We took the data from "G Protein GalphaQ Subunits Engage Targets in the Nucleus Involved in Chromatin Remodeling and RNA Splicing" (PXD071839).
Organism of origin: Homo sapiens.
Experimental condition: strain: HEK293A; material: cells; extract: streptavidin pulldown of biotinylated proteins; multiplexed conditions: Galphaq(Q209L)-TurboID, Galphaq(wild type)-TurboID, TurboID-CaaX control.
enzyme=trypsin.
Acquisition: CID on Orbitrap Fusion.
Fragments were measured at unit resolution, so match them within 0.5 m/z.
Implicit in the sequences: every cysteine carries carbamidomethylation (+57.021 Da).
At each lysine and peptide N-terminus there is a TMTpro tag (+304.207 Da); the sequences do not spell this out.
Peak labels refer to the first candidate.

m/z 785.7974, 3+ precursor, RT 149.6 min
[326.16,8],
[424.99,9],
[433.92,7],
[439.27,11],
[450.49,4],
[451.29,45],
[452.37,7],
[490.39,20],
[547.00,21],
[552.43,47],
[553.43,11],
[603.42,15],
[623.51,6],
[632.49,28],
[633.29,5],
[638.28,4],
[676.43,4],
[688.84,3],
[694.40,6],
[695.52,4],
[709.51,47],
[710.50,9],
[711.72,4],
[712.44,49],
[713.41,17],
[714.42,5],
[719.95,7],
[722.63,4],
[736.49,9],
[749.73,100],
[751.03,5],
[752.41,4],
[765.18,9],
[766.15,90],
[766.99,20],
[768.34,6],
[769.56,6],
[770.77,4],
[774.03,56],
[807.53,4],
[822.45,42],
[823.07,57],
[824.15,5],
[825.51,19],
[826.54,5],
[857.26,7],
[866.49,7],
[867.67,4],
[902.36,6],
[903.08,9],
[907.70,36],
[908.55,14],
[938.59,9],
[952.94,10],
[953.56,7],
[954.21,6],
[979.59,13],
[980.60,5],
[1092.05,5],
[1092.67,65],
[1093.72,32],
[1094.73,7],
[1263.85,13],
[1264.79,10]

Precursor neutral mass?
The neutral mass is 2354.370 Da, from (m/z − 1.00728) × 3.

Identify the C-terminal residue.
K, that is, lysine.

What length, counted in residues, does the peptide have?
Peptide length = 15 residues.

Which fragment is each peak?
451.29 [y1+], 452.37 [y1+ isotope], 490.39 [b6++], 547.00 [b7++], 552.43 [y2+], 553.43 [y2+ isotope], 623.51 [y8-H2O++], 632.49 [y8++], 676.43 [b3-H2O+], 688.84 [y9++], 709.51 [b10++], 712.44 [y3+], 713.41 [y3+ isotope], 736.49 [y10-H2O++], 766.15 [b11++], 807.53 [y4-H2O+], 822.45 [b12++], 825.51 [y4+], 826.54 [y4+ isotope], 866.49 [b5+], 867.67 [b5+ isotope], 938.59 [y5+], 979.59 [b6+], 980.60 [b6+ isotope], 1092.67 [b7+], 1093.72 [b7+ isotope], 1263.85 [y8+], 1264.79 [y8+ isotope]

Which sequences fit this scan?
1. EFITALIPEVILCTK	secure, 99%

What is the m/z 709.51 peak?
The ion observed at m/z 709.51 is b10++. It represents the first 10 residues (EFITALIPEV), charge 2+.

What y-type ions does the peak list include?
y1, y2, y3, y4, y5, y8 and y9.

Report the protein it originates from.
RRP12-like protein (RRP12, Q5JTH9), residues 853 to 867.